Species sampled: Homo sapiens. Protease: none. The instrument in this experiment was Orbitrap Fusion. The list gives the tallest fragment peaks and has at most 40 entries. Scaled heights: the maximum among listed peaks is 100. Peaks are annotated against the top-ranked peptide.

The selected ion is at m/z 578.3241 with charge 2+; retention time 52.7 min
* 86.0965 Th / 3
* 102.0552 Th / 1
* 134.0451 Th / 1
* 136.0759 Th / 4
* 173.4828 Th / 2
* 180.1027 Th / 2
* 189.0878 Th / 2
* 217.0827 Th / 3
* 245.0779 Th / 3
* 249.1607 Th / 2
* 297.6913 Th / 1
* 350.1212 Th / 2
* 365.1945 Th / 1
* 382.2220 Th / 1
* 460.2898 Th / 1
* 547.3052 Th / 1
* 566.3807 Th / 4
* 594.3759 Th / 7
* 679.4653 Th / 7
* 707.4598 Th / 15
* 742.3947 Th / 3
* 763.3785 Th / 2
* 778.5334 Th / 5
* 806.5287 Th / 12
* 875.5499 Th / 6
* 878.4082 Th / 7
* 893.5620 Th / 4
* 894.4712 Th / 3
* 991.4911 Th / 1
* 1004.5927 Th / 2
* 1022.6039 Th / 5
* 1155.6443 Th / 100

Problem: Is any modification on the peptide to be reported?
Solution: None to report.

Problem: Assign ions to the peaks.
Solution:
| m/z | ion |
|---|---|
| 86.0965 | imm L/I |
| 102.0552 | imm E |
| 134.0451 | y1 |
| 245.0779 | y2-H2O |
| 297.6913 | b6^2+ |
| 350.1212 | y3 |
| 365.1945 | b4-NH3 |
| 382.2220 | b4 |
| 566.3807 | a6 |
| 594.3759 | b6 |
| 679.4653 | a7 |
| 707.4598 | b7 |
| 778.5334 | a8 |
| 806.5287 | b8 |
| 875.5499 | b9-H2O |
| 893.5620 | b9 |
| 1004.5927 | b10-H2O |
| 1022.6039 | b10 |
| 1155.6443 | p |

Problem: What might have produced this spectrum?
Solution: PGARVLIVSED
Confidence: confident
Other contenders: none in contention

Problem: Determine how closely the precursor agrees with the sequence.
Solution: The error is +3.6 ppm, given a calculated m/z of 578.3220.

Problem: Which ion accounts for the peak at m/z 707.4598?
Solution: The ion b7 gives the peak at m/z 707.4598; it corresponds to the first 7 residues (PGARVLI), charge 1+.